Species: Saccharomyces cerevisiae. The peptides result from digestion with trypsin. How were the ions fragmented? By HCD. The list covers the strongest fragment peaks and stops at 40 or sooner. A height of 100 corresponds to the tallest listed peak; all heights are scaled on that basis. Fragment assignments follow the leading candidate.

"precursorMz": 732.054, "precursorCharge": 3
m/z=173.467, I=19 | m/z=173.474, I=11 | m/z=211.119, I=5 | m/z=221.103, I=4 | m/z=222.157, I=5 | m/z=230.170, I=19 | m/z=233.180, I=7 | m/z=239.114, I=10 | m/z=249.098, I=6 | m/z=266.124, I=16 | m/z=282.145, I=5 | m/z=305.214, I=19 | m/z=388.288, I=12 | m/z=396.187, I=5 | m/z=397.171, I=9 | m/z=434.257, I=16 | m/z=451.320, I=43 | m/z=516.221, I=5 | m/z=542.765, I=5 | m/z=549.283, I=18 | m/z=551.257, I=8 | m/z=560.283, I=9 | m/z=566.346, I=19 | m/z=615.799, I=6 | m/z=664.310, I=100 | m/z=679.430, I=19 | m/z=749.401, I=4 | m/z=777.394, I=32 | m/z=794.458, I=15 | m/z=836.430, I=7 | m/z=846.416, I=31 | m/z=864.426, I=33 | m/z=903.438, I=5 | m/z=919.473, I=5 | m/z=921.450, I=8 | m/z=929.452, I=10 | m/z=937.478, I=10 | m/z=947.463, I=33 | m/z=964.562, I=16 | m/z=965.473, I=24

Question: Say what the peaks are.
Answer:
m/z 451.32: y1 +K[+304.2054]
m/z 566.35: y2 +D
m/z 679.43: y3 +L
m/z 794.46: y4 +D
m/z 964.56: y6 +GL
m/z 434.26: b1 +[+304.2054]-E
m/z 549.28: b2 +D
m/z 664.31: b3 +D
m/z 777.39: b4 +L
m/z 864.43: b5 +S
m/z 965.47: b6 +T
m/z 615.80: b8^2+ +HQ
m/z 846.42: b5-18
m/z 947.46: b6-18
m/z 542.77: b7-18^2+
m/z 749.40: a4
m/z 836.43: a5
m/z 937.48: a6
m/z 211.12: internal TH-28
m/z 221.10: internal TH-18
m/z 239.11: internal TH
m/z 266.12: internal HQ
m/z 305.21: tag ion

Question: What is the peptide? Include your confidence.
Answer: [+304.2054]-EDDLSTHQGLDLDK[+304.2054]
Probability: 99%
Not ruled out: nothing close

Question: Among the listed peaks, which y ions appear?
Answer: y1, y2, y3, y4 and y6.

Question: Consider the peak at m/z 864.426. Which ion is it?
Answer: The identity of the m/z 864.426 peak is b5: the first 5 residues (EDDLS), charge 1+.